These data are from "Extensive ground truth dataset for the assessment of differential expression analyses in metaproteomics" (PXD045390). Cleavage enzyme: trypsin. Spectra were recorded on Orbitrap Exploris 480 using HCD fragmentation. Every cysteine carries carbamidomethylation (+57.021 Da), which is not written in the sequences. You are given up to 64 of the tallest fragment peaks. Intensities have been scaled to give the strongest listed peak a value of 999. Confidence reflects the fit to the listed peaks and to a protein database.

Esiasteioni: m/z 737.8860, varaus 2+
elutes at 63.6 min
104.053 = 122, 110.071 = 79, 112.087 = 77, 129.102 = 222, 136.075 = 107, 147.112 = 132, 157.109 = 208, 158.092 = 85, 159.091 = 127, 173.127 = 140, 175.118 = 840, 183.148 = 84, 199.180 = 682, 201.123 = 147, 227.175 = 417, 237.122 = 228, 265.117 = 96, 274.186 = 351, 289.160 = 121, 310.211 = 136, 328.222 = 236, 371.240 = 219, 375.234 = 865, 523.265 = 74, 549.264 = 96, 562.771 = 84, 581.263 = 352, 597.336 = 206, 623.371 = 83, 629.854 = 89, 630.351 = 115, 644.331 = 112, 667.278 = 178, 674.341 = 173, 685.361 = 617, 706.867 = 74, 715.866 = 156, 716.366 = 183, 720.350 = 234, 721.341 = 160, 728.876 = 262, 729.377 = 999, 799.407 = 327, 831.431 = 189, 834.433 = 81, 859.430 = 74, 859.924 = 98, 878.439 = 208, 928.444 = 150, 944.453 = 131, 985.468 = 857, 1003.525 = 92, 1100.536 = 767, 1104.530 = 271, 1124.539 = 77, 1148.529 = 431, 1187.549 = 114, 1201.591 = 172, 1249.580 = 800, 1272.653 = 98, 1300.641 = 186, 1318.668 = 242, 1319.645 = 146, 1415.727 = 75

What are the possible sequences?
  RTLPEFSPGDTVR: 99%

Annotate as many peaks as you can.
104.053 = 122 [?], 110.071 = 79 [?], 112.087 = 77 [Imm-R-NH3], 129.102 = 222 [?], 136.075 = 107 [?], 147.112 = 132 [?], 157.109 = 208 [y1-H2O], 158.092 = 85 [y1-NH3], 159.091 = 127 [?], 173.127 = 140 [?], 175.118 = 840 [y1], 183.148 = 84 [?], 199.180 = 682 [?], 201.123 = 147 [?], 227.175 = 417 [?], 237.122 = 228 [?], 265.117 = 96 [?], 274.186 = 351 [y2], 289.160 = 121 [?], 310.211 = 136 [?], 328.222 = 236 [?], 371.240 = 219 [b3], 375.234 = 865 [y3], 523.265 = 74 [?], 549.264 = 96 [?], 562.771 = 84 [?], 581.263 = 352 [?], 597.336 = 206 [b5], 623.371 = 83 [?], 629.854 = 89 [?], 630.351 = 115 [?], 644.331 = 112 [y6], 667.278 = 178 [?], 674.341 = 173 [?], 685.361 = 617 [?], 706.867 = 74 [?], 715.866 = 156 [?], 716.366 = 183 [?], 720.350 = 234 [?], 721.341 = 160 [?], 728.876 = 262 [parent-H2O++], 729.377 = 999 [parent-NH3++], 799.407 = 327 [?], 831.431 = 189 [b7], 834.433 = 81 [?], 859.430 = 74 [?], 859.924 = 98 [?], 878.439 = 208 [y8], 928.444 = 150 [?], 944.453 = 131 [?], 985.468 = 857 [?], 1003.525 = 92 [?], 1100.536 = 767 [b10], 1104.530 = 271 [y10], 1124.539 = 77 [?], 1148.529 = 431 [?], 1187.549 = 114 [?], 1201.591 = 172 [b11], 1249.580 = 800 [?], 1272.653 = 98 [a12], 1300.641 = 186 [b12], 1318.668 = 242 [y12], 1319.645 = 146 [?], 1415.727 = 75 [?]